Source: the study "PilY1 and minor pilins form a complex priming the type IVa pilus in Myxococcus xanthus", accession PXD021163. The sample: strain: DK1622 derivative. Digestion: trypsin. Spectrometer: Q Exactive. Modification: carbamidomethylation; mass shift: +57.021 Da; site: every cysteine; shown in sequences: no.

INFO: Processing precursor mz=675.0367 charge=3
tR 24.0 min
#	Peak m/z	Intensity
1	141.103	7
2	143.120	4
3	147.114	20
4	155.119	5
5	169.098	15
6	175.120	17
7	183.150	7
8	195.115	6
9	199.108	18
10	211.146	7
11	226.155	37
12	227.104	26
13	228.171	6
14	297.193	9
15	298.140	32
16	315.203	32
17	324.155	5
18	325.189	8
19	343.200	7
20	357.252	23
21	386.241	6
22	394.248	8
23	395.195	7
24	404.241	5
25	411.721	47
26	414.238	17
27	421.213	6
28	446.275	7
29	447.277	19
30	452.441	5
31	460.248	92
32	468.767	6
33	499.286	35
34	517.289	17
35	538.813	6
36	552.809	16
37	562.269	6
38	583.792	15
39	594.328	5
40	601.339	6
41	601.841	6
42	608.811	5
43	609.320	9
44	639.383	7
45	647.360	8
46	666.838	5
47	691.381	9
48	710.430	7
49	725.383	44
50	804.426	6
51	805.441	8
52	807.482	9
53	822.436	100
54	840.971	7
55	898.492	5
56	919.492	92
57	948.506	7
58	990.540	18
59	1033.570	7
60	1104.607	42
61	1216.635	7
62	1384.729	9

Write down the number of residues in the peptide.
Residue count: 20.

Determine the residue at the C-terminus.
Lysine, written K.

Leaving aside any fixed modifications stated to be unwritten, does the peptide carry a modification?
No, none.

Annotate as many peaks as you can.
147.114 = y1 +K, 315.203 = y3 +PA, 499.286 = y5 +PS, 725.383 = y7 +PE, 822.436 = y8 +P, 411.721 = y8++, 919.492 = y9 +P, 460.248 = y9++, 990.540 = y10 +A, 1216.635 = y12 +PE, 608.811 = y12++, 1384.729 = y14 +PA, 805.441 = y16++ +PK, 228.171 = b2 +KV, 343.200 = b3 +D, 414.238 = b4 +A, 639.383 = b6 +PK, 807.482 = b8 +PA, 404.241 = b8++, 1033.570 = b10 +PE, 517.289 = b10++, 1104.607 = b11 +A, 552.809 = b11++, 601.339 = b12++ +P, 297.193 = y3-H2O, 804.426 = y8-H2O, 211.146 = b2-NH3, 325.189 = b3-H2O, 199.108 = b4-NH3++, 386.241 = a4, 141.103 = internal AP-CO, 169.098 = internal AP, 195.115 = internal PP, 226.155 = internal PK, 227.104 = internal PE, 298.140 = internal APE, 324.155 = internal PPE, 394.248 = internal APKP, 395.195 = internal PAPE, 421.213 = internal PPPE, 601.841 = b12++ M+1

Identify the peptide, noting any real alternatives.
KVDAPKPAPEAPPPEPSPAK [very strong, 99%]

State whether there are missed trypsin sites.
After K1; 1 in total.